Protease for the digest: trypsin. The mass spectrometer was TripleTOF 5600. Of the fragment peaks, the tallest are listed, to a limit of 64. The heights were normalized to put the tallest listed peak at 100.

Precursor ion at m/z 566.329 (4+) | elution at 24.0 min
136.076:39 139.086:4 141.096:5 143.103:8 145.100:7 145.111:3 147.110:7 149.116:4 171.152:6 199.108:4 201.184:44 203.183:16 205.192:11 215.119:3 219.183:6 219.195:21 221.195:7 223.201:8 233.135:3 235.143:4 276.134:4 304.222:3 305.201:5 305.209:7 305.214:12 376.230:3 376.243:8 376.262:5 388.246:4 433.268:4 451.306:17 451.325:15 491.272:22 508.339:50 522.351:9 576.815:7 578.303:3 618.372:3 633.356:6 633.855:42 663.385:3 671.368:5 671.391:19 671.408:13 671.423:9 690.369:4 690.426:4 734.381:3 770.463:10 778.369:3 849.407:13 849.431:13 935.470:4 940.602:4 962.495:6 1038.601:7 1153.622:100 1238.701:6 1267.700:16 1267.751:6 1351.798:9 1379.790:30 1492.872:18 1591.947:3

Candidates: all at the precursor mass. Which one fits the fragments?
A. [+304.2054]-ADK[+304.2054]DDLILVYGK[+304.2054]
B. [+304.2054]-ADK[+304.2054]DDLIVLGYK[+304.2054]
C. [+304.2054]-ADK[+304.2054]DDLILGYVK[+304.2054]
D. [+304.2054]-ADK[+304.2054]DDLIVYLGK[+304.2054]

[+304.2054]-ADK[+304.2054]DDLILVYGK[+304.2054], candidate A. For the b and y ions, the match counts are 12 for A, 10 for B, 10 for C and 9 for D.

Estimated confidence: firm
Assigned peaks:
136.076 → Y immonium
305.209 → tag ion
376.243 → b1
451.325 → y1
491.272 → b2
508.339 → y2
633.855 → b6^2
671.408 → y3
770.463 → y4
1038.601 → b4
1153.622 → b5
1351.798 → a7
1379.790 → b7
1492.872 → b8
1591.947 → b9